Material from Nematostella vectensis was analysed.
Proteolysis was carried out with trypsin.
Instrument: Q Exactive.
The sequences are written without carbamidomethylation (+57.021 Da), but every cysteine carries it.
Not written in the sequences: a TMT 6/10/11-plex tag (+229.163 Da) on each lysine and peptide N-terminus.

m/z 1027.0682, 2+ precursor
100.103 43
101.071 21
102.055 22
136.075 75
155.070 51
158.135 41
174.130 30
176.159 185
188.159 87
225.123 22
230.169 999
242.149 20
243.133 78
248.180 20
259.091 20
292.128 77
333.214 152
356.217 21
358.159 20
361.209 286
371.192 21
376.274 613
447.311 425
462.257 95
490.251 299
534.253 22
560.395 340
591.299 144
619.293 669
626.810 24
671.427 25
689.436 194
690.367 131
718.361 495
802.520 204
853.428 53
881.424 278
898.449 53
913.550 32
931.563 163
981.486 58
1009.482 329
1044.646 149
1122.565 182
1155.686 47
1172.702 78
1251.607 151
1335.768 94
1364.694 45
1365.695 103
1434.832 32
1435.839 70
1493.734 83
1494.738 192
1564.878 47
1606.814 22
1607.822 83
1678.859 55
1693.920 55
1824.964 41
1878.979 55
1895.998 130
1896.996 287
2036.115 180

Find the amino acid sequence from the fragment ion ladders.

At charge 2+, a precursor m/z of 1027.0682 gives a neutral mass of 2052.122 Da.

Reading from the C-terminal end, the y series starts at water plus a proton (19.018):
y1 376.274: +357.256 = K(+229.16)
y2 447.311: +71.037 = A
y3 560.395: +113.084 = L/I
y4 689.436: +129.041 = E
y5 802.520: +113.084 = L/I
y6 931.563: +129.043 = E
y7 1044.646: +113.083 = L/I
y8 1172.702: +128.056 = Q
y9 1335.768: +163.066 = Y
y10 1434.832: +99.064 = V
Intact peptide (MH+) less the final y ion: 618.30 = residues not identified by this step

b ladder from the N-terminus, baseline proton = 1.007:
b1 361.209: +360.202 = M with the terminal +229.16
b2 490.251: +129.042 = E
b3 619.293: +129.042 = E
b4 718.361: +99.068 = V
b5 881.424: +163.063 = Y
b6 1009.482: +128.058 = Q
b7 1122.565: +113.083 = L/I
b8 1251.607: +129.042 = E
b9 1364.694: +113.087 = L/I
b10 1493.734: +129.040 = E
b11 1606.814: +113.080 = L/I
From the last b ion to the whole peptide (MH+ - H2O): 428.30 = a gap that may be A + K(+229.16) (this step gives no order)

We match the spectrum to MEEVYQLELELAK, calculated mass 2052.122 Da. The mass differences alone cannot distinguish L from I.

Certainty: secure
Interpreted peaks:
Q immonium: 101.07
E immonium: 102.06
Y immonium: 136.08
int LE-H2O: 225.12
whole tag: 230.17
int QL: 242.15
int LE: 243.13
int EE: 259.09
int YQ: 292.13
a1: 333.21
int LEL: 356.22
int EEV: 358.16
b1: 361.21
int QLE: 371.19
y1: 376.27
y2: 447.31
a2: 462.26
b2: 490.25
int YQLE: 534.25
y3: 560.40
a3: 591.30
b3: 619.29
y4-H2O: 671.43
y4: 689.44
a4: 690.37
b4: 718.36
y5: 802.52
a5: 853.43
b5: 881.42
y6-H2O: 913.55
y6: 931.56
a6: 981.49
b6: 1009.48
y7: 1044.65
b7: 1122.57
y8-NH3: 1155.69
y8: 1172.70
b8: 1251.61
y9: 1335.77
b9: 1364.69
y10: 1434.83
b10: 1493.73
b11: 1606.81